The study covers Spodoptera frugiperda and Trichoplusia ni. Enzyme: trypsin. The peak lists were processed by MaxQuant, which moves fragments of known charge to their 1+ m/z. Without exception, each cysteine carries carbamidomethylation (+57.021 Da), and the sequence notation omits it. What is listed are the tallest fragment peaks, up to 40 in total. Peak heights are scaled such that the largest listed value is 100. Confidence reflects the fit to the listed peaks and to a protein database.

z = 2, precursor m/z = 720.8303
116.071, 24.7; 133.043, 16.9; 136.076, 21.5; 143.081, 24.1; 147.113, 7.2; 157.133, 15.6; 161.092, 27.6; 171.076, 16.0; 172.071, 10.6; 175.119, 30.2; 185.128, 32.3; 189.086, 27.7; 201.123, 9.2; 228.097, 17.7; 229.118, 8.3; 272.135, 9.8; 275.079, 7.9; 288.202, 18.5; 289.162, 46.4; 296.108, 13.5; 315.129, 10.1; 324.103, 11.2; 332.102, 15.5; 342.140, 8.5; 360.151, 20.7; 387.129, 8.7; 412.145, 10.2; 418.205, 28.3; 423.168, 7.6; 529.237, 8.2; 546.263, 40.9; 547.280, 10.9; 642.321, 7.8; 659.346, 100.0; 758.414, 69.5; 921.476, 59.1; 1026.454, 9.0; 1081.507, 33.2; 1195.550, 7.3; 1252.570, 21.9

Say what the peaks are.
y1 +R (175.12); y2 +N (289.16); y3 +E (418.21); y4 +Q (546.26); y5 +L (659.35); y6 +V (758.41); y7 +Y (921.48); y8 +C (1081.51); y9 +N (1195.55); y10 +G (1252.57); b2 +ST (189.09); b4 +GN (360.15); y2-NH3 (272.14); y4-NH3 (529.24); y5-NH3 (642.32); b2-H2O (171.08); b3-H2O (228.10); b4-H2O (342.14); a2 (161.09); int(GN) (172.07); int(NC) (275.08); int(CY-CO) (296.11); int(CY) (324.10); int(GNC) (332.10); int(CYV) (423.17); immonium C(cam) (133.04); immonium Y (136.08)

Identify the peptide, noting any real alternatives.
STGNCYVLQENR [99%]